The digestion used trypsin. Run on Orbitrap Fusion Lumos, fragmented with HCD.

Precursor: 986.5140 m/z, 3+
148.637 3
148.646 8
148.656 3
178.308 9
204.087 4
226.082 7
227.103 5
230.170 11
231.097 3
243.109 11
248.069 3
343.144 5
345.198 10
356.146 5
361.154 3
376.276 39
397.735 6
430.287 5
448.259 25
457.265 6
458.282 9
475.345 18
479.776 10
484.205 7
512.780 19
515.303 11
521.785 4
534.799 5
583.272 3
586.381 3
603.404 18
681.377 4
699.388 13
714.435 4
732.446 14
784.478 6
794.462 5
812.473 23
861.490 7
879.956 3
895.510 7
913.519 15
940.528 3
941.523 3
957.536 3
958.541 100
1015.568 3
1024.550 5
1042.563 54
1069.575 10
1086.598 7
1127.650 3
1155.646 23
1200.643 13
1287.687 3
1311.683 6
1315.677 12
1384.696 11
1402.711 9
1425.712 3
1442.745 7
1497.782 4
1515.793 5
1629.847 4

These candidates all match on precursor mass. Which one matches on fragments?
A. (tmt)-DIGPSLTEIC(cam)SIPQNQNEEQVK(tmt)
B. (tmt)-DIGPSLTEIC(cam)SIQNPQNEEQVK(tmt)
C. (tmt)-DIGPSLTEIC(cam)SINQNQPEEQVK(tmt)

The answer is C. Matching the b and y ions to the spectrum gives 17 for A, 18 for B and 22 for C.

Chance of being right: 0.99
Peak annotations:
- int(PE), 227.10
- cleaved tag, 230.17
- int(TE), 231.10
- int(NQ), 243.11
- int(C(cam)S), 248.07
- int(IC(cam)S-H2O), 343.14
- b1+, 345.20
- int(PEE), 356.15
- int(IC(cam)S), 361.15
- y1+, 376.28
- a2+, 430.29
- int(LTEI), 457.27
- b2+, 458.28
- y2+, 475.35
- y6++, 479.78
- int(QPEE), 484.21
- b3+, 515.30
- y7-H2O++, 534.80
- int(PEEQV), 583.27
- y3-NH3+, 586.38
- y3+, 603.40
- b5-H2O+, 681.38
- b5+, 699.39
- y4-H2O+, 714.44
- y4+, 732.45
- a6+, 784.48
- b6-H2O+, 794.46
- b6+, 812.47
- y5+, 861.49
- b7-H2O+, 895.51
- b7+, 913.52
- y6-H2O+, 940.53
- y6-NH3+, 941.52
- y6+, 958.54
- b8-H2O+, 1024.55
- b8+, 1042.56
- y7-NH3+, 1069.58
- y7+, 1086.60
- a9+, 1127.65
- b9+, 1155.65
- y8+, 1200.64
- a10+, 1287.69
- y9-NH3+, 1311.68
- b10+, 1315.68
- b11-H2O+, 1384.70
- b11+, 1402.71
- y10-NH3+, 1425.71
- y10+, 1442.75
- b12-H2O+, 1497.78
- b12+, 1515.79
- b13+, 1629.85